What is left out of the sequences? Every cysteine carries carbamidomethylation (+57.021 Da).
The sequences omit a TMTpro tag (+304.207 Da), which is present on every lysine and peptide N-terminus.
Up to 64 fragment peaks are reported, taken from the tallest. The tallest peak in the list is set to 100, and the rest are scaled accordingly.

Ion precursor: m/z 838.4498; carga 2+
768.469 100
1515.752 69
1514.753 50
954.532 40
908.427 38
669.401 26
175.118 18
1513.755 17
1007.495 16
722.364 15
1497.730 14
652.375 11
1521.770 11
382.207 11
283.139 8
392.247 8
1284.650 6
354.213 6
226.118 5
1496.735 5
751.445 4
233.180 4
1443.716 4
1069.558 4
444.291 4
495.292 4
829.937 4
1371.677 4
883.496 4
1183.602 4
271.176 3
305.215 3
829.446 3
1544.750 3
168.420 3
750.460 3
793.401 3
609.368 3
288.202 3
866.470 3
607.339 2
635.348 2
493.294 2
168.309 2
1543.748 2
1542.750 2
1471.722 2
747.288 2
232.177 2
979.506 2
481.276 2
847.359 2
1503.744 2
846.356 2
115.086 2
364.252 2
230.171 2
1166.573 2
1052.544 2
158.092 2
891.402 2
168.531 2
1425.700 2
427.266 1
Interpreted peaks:
- 158.09: y1-NH3
- 175.12: y1
- 226.12: internal PQ
- 271.18: y2-NH3
- 283.14: internal PQG
- 288.20: y2
- 305.22: cleaved tag
- 364.25: a1
- 382.21: internal VPQG
- 392.25: b1
- 427.27: y4-NH3
- 444.29: y4
- 493.29: b2
- 495.29: internal PQGVI
- 607.34: b3
- 652.38: y6-NH3
- 669.40: y6
- 722.36: b4
- 751.45: y7-NH3
- 768.47: y7
- 793.40: b5
- 829.45: precursor-H2O++
- 829.94: precursor-NH3++
- 866.47: y8-NH3
- 883.50: y8
- 891.40: b6-NH3
- 908.43: b6
- 954.53: y9
- 1007.50: b7
- 1052.54: y10-NH3
- 1069.56: y10
- 1166.57: y11-NH3
- 1183.60: y11
- 1284.65: y12
- 1371.68: b11-NH3
Assignment: STNDADVPQGVIR (confidence 99%)
Modified residues: only the fixed ones
Chemical formula: C64[13C]7H119N19[15N]2O25
Monoisotopic mass: 1674.8862 Da
Intensity explained: 62%
Backbone bonds with an ion: 10 of 12
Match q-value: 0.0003
Protein: Rho GTPase-activating protein 18 (ARHGAP18, Q8N392)
Taxon: Homo sapiens
Residues whose order the peaks leave open: P8-Q9, G10-V11

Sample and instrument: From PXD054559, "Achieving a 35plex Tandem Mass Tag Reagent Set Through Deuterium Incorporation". The specimen is from Homo sapiens. Recorded for this sample: material: cells. Proteins were subjected to digestion with trypsin. Ions fragmented via HCD.